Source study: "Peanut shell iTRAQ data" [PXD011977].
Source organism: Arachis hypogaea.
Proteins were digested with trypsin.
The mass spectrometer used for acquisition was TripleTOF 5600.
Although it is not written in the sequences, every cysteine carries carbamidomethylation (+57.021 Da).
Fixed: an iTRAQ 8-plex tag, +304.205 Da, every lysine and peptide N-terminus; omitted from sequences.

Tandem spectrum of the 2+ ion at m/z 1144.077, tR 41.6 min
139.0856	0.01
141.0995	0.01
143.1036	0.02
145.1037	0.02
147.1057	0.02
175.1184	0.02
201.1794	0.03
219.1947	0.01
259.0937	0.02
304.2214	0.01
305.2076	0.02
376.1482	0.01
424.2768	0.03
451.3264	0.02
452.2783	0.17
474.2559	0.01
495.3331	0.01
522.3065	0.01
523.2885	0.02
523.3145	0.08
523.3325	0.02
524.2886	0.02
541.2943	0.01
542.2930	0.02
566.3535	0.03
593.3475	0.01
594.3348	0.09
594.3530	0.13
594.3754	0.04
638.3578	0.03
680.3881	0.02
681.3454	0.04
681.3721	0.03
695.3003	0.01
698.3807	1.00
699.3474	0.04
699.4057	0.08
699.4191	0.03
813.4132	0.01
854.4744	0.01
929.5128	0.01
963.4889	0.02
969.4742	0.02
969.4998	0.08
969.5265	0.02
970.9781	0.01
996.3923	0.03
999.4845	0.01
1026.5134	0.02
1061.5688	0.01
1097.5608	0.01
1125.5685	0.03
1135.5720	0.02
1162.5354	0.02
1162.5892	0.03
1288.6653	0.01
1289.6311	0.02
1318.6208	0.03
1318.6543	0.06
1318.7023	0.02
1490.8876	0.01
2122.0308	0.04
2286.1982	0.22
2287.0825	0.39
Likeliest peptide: FAAPYDGVYWDPPLSER, probability 0.99
Mods: only the fixed ones
Elemental formula: C101[13C]7H151N24[15N]O30
Calculated mass: 2286.1264 Da
Explained intensity: 52%
Cleavages seen: 11 of 16
Peak annotations:
175.12 → y1
376.15 → int PYD
452.28 → b1
495.33 → a2
523.31 → b2
566.35 → a3
594.35 → b3
681.35 → y6-NH3
695.30 → int PYDGVY
698.38 → y6
813.41 → y7
854.47 → b5
969.50 → b6
999.48 → y8
1026.51 → b7
1125.57 → b8
1135.57 → parent-NH3++
1162.54 → y9
1288.67 → b9
1318.65 → y11